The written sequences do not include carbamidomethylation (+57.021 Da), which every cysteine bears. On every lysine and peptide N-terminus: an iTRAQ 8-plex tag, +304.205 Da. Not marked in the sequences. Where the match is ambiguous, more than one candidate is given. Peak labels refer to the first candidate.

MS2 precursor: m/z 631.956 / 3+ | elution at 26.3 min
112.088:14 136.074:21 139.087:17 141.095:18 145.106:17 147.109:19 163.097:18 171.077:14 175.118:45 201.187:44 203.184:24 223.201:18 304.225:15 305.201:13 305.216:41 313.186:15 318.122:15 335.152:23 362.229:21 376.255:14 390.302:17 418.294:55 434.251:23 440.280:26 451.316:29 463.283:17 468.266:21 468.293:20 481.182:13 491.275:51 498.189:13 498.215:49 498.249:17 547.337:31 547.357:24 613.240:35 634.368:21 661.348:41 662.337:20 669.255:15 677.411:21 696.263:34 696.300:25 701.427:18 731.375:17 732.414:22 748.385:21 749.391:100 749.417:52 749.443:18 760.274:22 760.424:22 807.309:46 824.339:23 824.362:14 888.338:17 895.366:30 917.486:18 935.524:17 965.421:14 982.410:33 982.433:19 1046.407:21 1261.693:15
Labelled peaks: 175.118 [y1], 335.152 [y2], 498.215 [y3], 613.240 [y4], 760.274 [y5], 888.338 [y6], 1046.407 [y8], 418.294 [b1], 547.337 [b2], 634.368 [b3], 749.391 [b4], 318.122 [y2-NH3], 481.182 [y3-NH3], 824.339 [y6-CH4SO], 895.366 [y7-CH4SO], 731.375 [b4-H2O], 917.486 [b6-H2O], 390.302 [a1], 136.074 [Y immonium]
Candidate peptides: {"LESDVSAQM[+15.9949]DYCR": "99%"}
Modified residues: oxidation on M9; Monoisotopic mass: 1892.8551 Da; Share of listed intensity explained: 36%; Bond coverage: 11 of 12; Source protein: Fibrinogen beta chain (FGB, A0ABI7Z0Z5); Species: Felis catus; Precursor neutral mass: 1892.846 Da; Order taken from the database: S6-A7

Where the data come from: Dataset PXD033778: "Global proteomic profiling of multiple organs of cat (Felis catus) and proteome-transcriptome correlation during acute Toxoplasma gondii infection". The origin of the sample is Felis catus. Recorded for this sample: time: 7 days post-infection. Proteolysis: trypsin. Instrument = TripleTOF 5600.